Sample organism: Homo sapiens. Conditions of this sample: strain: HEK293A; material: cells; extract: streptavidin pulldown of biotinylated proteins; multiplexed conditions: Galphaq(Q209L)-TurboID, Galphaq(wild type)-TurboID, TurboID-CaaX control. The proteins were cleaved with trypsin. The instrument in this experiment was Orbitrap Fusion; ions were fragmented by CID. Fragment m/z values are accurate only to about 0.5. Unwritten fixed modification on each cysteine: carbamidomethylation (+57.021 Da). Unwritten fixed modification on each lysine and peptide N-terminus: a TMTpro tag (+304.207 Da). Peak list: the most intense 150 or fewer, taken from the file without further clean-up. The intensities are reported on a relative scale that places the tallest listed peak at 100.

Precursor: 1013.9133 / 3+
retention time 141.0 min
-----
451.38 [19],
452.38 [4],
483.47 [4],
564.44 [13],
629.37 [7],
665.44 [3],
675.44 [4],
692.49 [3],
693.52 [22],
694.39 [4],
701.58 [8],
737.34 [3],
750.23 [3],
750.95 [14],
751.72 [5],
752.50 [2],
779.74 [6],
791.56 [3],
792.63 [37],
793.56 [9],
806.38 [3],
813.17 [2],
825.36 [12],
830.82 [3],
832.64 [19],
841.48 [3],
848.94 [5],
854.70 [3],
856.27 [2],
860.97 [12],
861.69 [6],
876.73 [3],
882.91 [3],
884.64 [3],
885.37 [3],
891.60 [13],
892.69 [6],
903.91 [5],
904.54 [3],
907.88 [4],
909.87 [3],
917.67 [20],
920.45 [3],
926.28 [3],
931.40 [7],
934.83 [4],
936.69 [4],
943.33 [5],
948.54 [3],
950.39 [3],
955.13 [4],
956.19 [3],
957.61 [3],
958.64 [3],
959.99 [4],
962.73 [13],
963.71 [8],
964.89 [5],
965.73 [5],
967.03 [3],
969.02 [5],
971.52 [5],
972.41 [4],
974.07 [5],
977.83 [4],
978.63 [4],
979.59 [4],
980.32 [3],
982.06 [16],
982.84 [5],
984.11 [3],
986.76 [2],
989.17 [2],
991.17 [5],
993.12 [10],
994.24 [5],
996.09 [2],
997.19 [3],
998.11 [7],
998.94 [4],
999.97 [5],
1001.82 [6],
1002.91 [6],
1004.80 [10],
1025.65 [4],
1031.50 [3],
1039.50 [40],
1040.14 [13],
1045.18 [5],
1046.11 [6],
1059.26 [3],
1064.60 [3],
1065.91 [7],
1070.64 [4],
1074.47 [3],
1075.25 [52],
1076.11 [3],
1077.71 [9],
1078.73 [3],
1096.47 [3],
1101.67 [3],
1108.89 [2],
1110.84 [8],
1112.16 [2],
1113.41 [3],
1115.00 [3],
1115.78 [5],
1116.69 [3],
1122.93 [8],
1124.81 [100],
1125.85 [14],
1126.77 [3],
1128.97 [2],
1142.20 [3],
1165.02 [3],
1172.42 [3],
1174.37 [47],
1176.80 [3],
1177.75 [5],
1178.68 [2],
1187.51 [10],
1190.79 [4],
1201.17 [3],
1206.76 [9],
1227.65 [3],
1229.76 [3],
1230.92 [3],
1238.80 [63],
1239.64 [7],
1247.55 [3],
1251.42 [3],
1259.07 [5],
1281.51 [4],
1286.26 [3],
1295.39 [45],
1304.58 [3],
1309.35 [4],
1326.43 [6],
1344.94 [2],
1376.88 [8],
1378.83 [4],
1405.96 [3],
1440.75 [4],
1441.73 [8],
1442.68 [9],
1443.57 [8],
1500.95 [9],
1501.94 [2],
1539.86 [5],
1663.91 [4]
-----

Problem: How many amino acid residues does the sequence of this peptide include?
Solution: It contains 19 residues.

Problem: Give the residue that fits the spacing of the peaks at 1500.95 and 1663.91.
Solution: A gap of 162.96 fits tyrosine (Y), residue mass 163.06.

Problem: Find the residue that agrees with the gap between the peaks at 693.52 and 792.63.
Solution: The gap amounts to 99.11; the matching residue is valine (V) at residue mass 99.07.

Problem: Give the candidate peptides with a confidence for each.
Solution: LKDYESGVYGLEDAVVEIK, 0.99

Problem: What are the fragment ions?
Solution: 451.38 y1 +K, 564.44 y2 +I, 693.52 y3 +E, 792.63 y4 +V, 891.60 y5 +V, 962.73 y6 +A, 1077.71 y7 +D, 1206.76 y8 +E, 1376.88 y10 +GL, 1539.86 y11 +Y, 701.58 b7 2+, 1500.95 b8 +V, 750.95 b8 2+, 1663.91 b9 +Y, 860.97 b10 2+ +G, 917.67 b11 2+ +L, 982.06 b12 2+ +E, 1039.50 b13 2+ +D, 1075.25 b14 2+ +A, 1124.81 b15 2+ +V, 1174.37 b16 2+ +V, 1238.80 b17 2+ +E, 1295.39 b18 2+ +I, 832.64 b9 2+ or b2-H2O, 452.38 y1 iso1, 694.39 y3 iso1, 793.56 y4 iso1, 892.69 y5 iso1, 963.71 y6 iso1, 1078.73 y7 iso1, 1501.94 b8 iso1

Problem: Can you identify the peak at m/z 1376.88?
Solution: Ion: y10. m/z: 1376.88. Corresponds to the last 10 residues (GLEDAVVEIK), charge 1+.

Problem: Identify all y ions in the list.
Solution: y1, y2, y3, y4, y5, y6, y7, y8, y10 and y11.

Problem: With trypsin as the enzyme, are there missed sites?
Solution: 1 found, after K2.